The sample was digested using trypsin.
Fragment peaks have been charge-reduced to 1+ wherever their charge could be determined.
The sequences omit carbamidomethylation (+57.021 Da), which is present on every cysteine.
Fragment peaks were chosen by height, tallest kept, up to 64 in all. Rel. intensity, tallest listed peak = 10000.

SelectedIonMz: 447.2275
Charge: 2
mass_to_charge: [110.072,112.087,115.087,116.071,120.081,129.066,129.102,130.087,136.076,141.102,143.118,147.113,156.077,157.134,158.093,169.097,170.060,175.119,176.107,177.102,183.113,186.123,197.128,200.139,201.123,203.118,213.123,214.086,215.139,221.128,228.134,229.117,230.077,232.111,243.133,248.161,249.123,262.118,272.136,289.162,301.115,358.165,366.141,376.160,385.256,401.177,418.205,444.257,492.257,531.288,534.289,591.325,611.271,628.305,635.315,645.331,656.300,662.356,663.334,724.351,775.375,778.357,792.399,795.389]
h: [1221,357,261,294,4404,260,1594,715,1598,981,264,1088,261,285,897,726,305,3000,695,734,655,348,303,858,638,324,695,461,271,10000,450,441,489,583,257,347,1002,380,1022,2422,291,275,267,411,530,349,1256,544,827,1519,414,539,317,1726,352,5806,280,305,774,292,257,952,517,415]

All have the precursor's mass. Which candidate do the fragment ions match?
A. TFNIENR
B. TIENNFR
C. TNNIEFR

The answer is A, TFNIENR.

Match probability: 0.99
Ion assignments: 221.13 a2, 645.33 y5, 120.08 immonium F, 175.12 y1, 289.16 y2, 628.31 y5-NH3, 531.29 y4, 418.21 y3, 272.14 y2-NH3, 249.12 b2, 158.09 y1-NH3, 200.14 int NI-CO, 792.40 y6, 228.13 int NI, 262.12 int FN, 112.09 immonium R-NH3, 401.18 y3-NH3, 215.14 int IE-CO, 243.13 int IE, 775.38 y6-NH3